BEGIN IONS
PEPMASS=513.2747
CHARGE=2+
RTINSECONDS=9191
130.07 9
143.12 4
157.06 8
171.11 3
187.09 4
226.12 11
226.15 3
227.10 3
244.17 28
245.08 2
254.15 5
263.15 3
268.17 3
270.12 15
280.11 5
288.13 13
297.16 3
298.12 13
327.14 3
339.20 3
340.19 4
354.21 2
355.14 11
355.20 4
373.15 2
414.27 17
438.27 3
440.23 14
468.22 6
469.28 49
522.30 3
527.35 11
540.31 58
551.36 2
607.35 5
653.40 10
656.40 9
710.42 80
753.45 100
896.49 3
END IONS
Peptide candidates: {"EWGLAPQPK": 0.99}
Mods: none
Molecular formula: C48H72N12O13
Backbone bonds with an ion: 6 of 8
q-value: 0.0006
Precursor neutral mass: 1024.535 Da
Termini: one end was not made by the enzyme
Fragment annotation: y2 at 244.17, y4 at 469.28, y5 at 540.31, y6 at 653.40, y7 at 710.42, y8 at 896.49, b3 at 373.15, y2-H2O at 226.15, y3-H2O at 354.21, y3-NH3 at 355.20, b2-H2O at 298.12, b3-H2O at 355.14, b4-H2O at 468.22, a2 at 288.13, internal GL-CO at 143.12, internal GL at 171.11, internal PQ at 226.12, internal APQ at 297.16, internal GLAP at 339.20

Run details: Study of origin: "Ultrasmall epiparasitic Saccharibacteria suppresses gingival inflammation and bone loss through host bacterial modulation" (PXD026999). organism=Schaalia odontolytica. The study asks how association with the ultrasmall epibiont Saccharibacteria (TM7) changes its host bacterium Schaalia odontolytica XH001 and its ability to induce periodontal inflammation. Cell wall proteomes of XH001 cultures with and without the TM7 epibiont (5 biological replicates each) were compared by nanoLC-MS/MS. Conditions of this sample: material: cell wall; medium: brain heart infusion (BHI) broth; time: 24 h growth; extract: mutanolysin-released cell wall proteins. Proteins were digested with trypsin. Source instrument: Orbitrap Fusion.